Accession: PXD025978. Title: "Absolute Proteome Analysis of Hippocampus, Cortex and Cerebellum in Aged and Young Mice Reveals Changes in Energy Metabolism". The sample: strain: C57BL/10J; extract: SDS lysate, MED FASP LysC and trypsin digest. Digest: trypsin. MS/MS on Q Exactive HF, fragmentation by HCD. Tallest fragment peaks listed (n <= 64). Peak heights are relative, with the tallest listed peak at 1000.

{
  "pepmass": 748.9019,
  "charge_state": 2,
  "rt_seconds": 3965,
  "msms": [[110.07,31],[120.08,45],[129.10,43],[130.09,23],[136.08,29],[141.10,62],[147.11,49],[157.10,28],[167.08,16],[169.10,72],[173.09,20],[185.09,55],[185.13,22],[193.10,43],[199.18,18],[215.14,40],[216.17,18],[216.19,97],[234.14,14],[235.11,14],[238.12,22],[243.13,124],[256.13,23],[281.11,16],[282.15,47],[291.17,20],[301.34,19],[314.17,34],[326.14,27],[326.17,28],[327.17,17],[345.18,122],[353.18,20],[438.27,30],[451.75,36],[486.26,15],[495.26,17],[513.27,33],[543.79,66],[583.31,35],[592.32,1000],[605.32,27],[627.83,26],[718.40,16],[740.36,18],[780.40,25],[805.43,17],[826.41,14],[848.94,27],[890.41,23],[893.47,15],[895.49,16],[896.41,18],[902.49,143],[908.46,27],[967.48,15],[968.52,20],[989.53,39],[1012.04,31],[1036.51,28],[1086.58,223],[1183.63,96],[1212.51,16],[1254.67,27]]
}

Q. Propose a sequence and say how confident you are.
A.
* LEAPPSPSLGSGLGSK: 0.99

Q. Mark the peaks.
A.
y1 147.11
y2 234.14
y3 291.17
y7 605.32
y10 902.49
y10^2 451.75
y11 989.53
y11^2 495.26
y12 1086.58
y12^2 543.79
y13 1183.63
y13^2 592.32
y14 1254.67
y14^2 627.83
b2 243.13
b3 314.17
y1-H2O 129.10
y1-NH3 130.09
y11-H2O^2 486.26
y13-H2O^2 583.31
a2 215.14
internal AP-CO 141.10
internal PS-CO 157.10
internal PS-H2O 167.08
internal AP 169.10
internal PS 185.09
internal PPS 282.15
internal SLGS 345.18
internal APPS 353.18